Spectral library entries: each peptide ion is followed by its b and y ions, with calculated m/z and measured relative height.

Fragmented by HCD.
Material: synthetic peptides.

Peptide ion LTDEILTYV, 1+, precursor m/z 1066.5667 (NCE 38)
215.139 : 8398 (b2+)
281.150 : 2100 (y2+)
330.166 : 7700 (b3+)
459.209 : 10000 (b4+)
572.293 : 1600 (b5+)

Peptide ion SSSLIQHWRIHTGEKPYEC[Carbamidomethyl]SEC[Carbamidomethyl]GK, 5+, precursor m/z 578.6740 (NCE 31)
147.113 : 4231 (y1+)
175.071 : 8462 (b2+)
204.134 : 3076 (y2+)
364.165 : 5000 (y3+)
370.639 : 769 (y6++)
375.187 : 769 (b4+)
470.238 : 769 (b8++)
493.208 : 1538 (y4+)
565.218 : 4614 (y9++)
580.240 : 4614 (y5+)
616.330 : 769 (b6+)
650.965 : 769 (y16+++)
712.991 : 5771 (y17+++)
717.364 : 769 (b18+++)
722.298 : 769 (y12++)
723.884 : 1154 (b12++)
740.270 : 5000 (y6+)
758.677 : 10000 (y18+++)
772.821 : 2307 (y13++)
801.364 : 6152 (y19+++)
839.058 : 5000 (y20+++)
869.313 : 3462 (y7+)
876.753 : 769 (y21+++)
1032.376 : 1154 (y8+)
1068.983 : 769 (y17++)
1129.429 : 4231 (y9+)

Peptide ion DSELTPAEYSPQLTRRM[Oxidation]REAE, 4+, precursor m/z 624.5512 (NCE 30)
148.060 : 1500 (y1+)
203.066 : 1000 (b2+)
332.109 : 1200 (b3+)
445.193 : 400 (b4+)
468.246 : 400 (y11+++)
546.241 : 400 (b5+)
551.611 : 200 (y13+++)
594.625 : 200 (y14+++)
618.304 : 800 (y15+++)
650.655 : 10000 (y16+++)
653.338 : 300 (y10++)
684.337 : 4399 (y17+++)
701.865 : 1801 (y11++)
722.032 : 1200 (y18+++)
745.381 : 600 (y12++)
765.046 : 900 (y19+++)
826.912 : 600 (y13++)
891.434 : 800 (y14++)
926.952 : 400 (y15++)
975.479 : 900 (y16++)

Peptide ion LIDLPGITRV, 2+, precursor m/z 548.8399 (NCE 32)
227.175 : 1700 (b2+)
321.700 : 900 (y6++)
342.202 : 5498 (b3+)
375.235 : 200 (y3+)
455.286 : 200 (b4+)
545.341 : 700 (y5+)
642.393 : 10000 (y6+)
755.477 : 1801 (y7+)
870.504 : 5298 (y8+)
983.588 : 300 (y9+)

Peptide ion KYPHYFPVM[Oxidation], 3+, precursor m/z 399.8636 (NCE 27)
166.053 : 10000 (y1+)
263.642 : 700 (b4++)
265.122 : 300 (y2+)
292.166 : 300 (b2+)
345.174 : 1899 (b5++)
362.174 : 200 (y3+)
389.218 : 100 (b3+)
418.708 : 5698 (b6++)
467.235 : 6099 (b7++)
509.243 : 700 (y4+)
516.769 : 1000 (b8++)
526.277 : 1500 (b4+)
672.306 : 200 (y5+)
689.341 : 900 (b5+)
836.409 : 2800 (b6+)

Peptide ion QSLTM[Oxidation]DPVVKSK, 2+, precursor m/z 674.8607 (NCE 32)
147.113 : 1100 (y1+)
216.098 : 2100 (b2+)
234.145 : 5000 (y2+)
329.182 : 1400 (b3+)
362.240 : 4600 (y3+)
430.230 : 200 (b4+)
460.250 : 200 (y8++)
461.308 : 2400 (y4+)
510.773 : 1400 (y9++)
567.315 : 1000 (y10++)
610.831 : 1000 (y11++)
657.429 : 10000 (y6+)
692.292 : 500 (b6+)
772.456 : 2700 (y7+)
888.413 : 200 (b8+)
919.492 : 2100 (y8+)
987.482 : 300 (b9+)
1020.539 : 3201 (y9+)
1133.623 : 1500 (y10+)
1220.656 : 500 (y11+)

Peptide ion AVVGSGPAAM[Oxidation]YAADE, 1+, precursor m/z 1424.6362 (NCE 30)
171.113 : 1000 (b2+)
263.087 : 1400 (y2+)
327.203 : 1000 (b4+)
414.235 : 1500 (b5+)
471.256 : 2600 (b6+)
568.225 : 4199 (y5+)
568.309 : 1400 (b7+)
639.346 : 6499 (b8+)
710.383 : 10000 (b9+)
715.260 : 3899 (y6+)
786.297 : 2900 (y7+)
857.419 : 7998 (b10+)
954.387 : 8599 (y9+)
1011.409 : 7402 (y10+)
1020.482 : 3799 (b11+)
1155.462 : 2900 (y12+)
1162.556 : 2100 (b13+)
1254.531 : 900 (y13+)
1277.583 : 1000 (b14+)

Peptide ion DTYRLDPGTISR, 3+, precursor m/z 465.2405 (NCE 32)
175.119 : 8301 (y1+)
217.082 : 2000 (b2+)
262.151 : 2500 (y2+)
315.682 : 2600 (y6++)
375.235 : 3601 (y3+)
476.283 : 5498 (y4+)
533.304 : 7202 (y5+)
536.246 : 2300 (b4+)
589.320 : 5601 (y10++)
630.357 : 9702 (y6+)
649.330 : 2600 (b5+)
764.357 : 10000 (b6+)

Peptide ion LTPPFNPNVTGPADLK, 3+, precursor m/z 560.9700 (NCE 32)
147.113 : 3101 (y1+)
215.139 : 2700 (b2+)
260.197 : 10000 (y2+)
272.160 : 1000 (y5++)
300.671 : 200 (y6++)
375.224 : 500 (y3+)
446.261 : 300 (y4+)
506.277 : 200 (y10++)
543.314 : 2400 (y5+)
600.335 : 1300 (y6+)
670.356 : 200 (b6+)
685.359 : 300 (y13++)
701.383 : 1300 (y7+)
733.886 : 3101 (y14++)
784.409 : 2100 (y15++)
800.451 : 200 (y8+)
1011.547 : 400 (y10+)
1125.590 : 200 (y11+)